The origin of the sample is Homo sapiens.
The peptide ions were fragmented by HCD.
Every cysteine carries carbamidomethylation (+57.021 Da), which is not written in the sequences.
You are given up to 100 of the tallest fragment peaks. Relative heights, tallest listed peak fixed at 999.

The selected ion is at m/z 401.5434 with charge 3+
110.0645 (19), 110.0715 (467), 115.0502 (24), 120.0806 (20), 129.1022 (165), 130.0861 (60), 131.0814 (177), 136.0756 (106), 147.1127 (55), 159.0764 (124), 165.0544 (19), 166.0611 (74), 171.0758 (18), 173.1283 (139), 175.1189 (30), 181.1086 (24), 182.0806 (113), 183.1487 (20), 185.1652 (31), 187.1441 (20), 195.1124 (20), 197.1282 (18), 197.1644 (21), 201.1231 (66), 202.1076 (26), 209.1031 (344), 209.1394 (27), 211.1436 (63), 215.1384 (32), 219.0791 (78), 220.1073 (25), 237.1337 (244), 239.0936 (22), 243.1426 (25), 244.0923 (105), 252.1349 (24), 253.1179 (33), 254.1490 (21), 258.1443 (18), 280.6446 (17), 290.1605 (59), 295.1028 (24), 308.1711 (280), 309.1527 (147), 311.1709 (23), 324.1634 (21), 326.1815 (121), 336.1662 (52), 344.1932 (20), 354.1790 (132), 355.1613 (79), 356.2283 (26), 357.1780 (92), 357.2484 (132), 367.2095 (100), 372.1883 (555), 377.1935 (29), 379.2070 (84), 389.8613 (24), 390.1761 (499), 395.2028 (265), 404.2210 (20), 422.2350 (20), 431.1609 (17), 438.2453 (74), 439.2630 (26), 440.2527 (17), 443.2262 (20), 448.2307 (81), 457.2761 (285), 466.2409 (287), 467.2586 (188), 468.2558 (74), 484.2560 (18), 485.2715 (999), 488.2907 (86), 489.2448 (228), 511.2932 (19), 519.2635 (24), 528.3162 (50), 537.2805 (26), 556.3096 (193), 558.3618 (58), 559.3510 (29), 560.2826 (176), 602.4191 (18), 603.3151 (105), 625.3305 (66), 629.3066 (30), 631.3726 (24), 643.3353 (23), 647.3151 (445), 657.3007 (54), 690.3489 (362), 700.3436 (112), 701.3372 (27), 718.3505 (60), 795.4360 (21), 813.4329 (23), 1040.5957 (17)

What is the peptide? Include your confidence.
KGGELASAVHAY (99%)

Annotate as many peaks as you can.
y1+ +Y: 182.0806
y2+ +A: 253.1179
y3+ +H: 390.1761
y4+ +V: 489.2448
y5+ +A: 560.2826
y5++: 280.6446
y6+ +S: 647.3151
y6++: 324.1634
y7+ +A: 718.3505
b3+ +KGG: 243.1426
b4+ +E: 372.1883
b5+ +L: 485.2715
b6+ +A: 556.3096
b7+ +S: 643.3353
y6-H2O+: 629.3066
y7-H2O+: 700.3436
b4-H2O+: 354.1790
b4-NH3+: 355.1613
b5-H2O+: 467.2586
b7-H2O+: 625.3305
b9-H2O+: 795.4360
a4+: 344.1932
a5+: 457.2761
a6+: 528.3162
GG internal: 115.0502
AS-CO internal: 131.0814
AS internal: 159.0764
HA-CO internal: 181.1086
HA internal: 209.1031
VH-CO internal: 209.1394
VH internal: 237.1337
GGE internal: 244.0923
SAV internal: 258.1443
AVH internal: 308.1711
GGEL internal: 357.1780
AVHA internal: 379.2070
SAVH internal: 395.2028
H immonium: 110.0715
Y immonium: 136.0756

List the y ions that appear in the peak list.
y1, y2, y3, y4, y5, y6 and y7.

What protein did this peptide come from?
Gamma-tubulin complex component 3 (TUBGCP3, Q96CW5), residues 392 to 403.

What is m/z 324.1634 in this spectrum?
Peak at m/z 324.1634, assigned y6++: the last 6 residues (SAVHAY), charge 2+.

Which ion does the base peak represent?
Assignment for m/z 485.2715: b5+, i.e. the first 5 residues (KGGEL), charge 1+.